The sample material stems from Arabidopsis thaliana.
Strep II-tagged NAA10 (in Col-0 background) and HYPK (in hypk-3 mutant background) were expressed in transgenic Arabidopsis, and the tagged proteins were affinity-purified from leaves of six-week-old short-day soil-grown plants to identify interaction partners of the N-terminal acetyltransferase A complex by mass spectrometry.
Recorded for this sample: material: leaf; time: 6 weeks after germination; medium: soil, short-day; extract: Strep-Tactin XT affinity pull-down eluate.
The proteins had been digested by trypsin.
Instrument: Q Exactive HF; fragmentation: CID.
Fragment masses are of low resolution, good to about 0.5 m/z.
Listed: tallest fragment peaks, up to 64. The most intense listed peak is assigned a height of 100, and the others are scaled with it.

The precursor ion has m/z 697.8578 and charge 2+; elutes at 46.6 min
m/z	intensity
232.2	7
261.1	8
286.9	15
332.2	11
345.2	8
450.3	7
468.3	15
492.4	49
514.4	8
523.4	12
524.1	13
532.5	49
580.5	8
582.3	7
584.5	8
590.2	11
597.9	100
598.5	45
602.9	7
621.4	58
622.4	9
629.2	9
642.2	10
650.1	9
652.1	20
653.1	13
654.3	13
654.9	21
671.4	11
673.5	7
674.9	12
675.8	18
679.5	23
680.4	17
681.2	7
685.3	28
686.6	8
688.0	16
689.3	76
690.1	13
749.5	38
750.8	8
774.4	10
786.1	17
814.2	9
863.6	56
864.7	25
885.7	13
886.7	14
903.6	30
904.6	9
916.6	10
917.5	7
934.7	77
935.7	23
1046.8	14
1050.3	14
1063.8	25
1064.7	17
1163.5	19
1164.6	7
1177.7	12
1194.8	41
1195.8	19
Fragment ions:
- y2+ +GR, 232.2
- y3+ +L, 345.2
- y4+ +F, 492.4
- y5+ +E, 621.4
- y6+ +K, 749.5
- y7+ +N, 863.6
- y8+ +A, 934.7
- y9+ +E, 1063.8
- y10+ +M, 1194.8
- y10++, 597.9
- b3+ +SLM, 332.2
- b7+, 774.4
- b8+ +E, 903.6
- b10+ +FL, 1163.5
- y8-H2O+, 916.6
- y10-NH3+, 1177.7
- b5-H2O+, 514.4
- b5+ or y9++, 532.5
- precursor-H2O++, 689.3
- y5+ isotope, 622.4
- y7+ isotope, 864.7
- b8+ isotope, 904.6
- y8-H2O+ isotope, 917.5
- y8+ isotope, 935.7
- y9+ isotope, 1064.7
- b10+ isotope, 1164.6
- y10+ isotope, 1195.8
Proposed sequence: SLMEANKEFLGR, firm
PTMs: none; Monoisotopic mass: 1393.7024 Da; Error: -1.0 ppm; Share of listed intensity explained: 61%; Cleavages seen: 9 of 11; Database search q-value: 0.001; Order not shown by the fragments: S1-L2, G11-R12